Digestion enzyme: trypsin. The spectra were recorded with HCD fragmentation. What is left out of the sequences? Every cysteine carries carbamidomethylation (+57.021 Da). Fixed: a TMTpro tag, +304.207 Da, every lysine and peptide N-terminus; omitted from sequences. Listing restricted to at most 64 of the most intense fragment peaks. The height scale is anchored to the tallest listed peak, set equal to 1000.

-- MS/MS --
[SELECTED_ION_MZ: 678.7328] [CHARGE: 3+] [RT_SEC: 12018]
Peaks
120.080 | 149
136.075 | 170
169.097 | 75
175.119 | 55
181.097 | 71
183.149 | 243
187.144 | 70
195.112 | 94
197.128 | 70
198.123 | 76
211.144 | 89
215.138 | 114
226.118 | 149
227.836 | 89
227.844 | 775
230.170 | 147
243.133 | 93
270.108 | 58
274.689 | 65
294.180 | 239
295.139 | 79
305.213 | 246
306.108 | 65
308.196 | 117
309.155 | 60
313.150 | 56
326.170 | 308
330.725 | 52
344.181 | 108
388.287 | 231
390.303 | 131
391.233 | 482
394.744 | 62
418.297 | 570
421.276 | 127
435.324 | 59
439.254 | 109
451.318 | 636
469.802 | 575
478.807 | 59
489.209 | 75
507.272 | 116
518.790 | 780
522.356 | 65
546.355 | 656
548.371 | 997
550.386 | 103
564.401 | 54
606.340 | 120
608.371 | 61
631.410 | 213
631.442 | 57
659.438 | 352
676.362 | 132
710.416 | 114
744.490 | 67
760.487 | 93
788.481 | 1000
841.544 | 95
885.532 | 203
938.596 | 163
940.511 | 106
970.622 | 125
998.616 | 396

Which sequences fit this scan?
1. IQLEPLPPLT[Phospho]PK (near certain)

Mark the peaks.
183.149 internal PL-CO, 195.112 internal PP, 211.144 internal PL, 215.138 internal LE-CO, 243.133 internal LE, 274.689 y2²⁺, 305.213 intact tag, 308.196 internal PLP, 390.303 a1, 418.297 b1, 421.276 y5-H3PO4²⁺, 451.318 y1, 469.802 y6-H3PO4²⁺, 489.209 internal PPLT[Phospho], 518.790 y6²⁺, 546.355 b2, 548.371 y2, 631.410 y3-H3PO4, 631.442 a3, 659.438 b3, 744.490 y4-H3PO4, 760.487 a4, 788.481 b4, 841.544 y5-H3PO4, 885.532 b5, 938.596 y6-H3PO4, 970.622 a6, 998.616 b6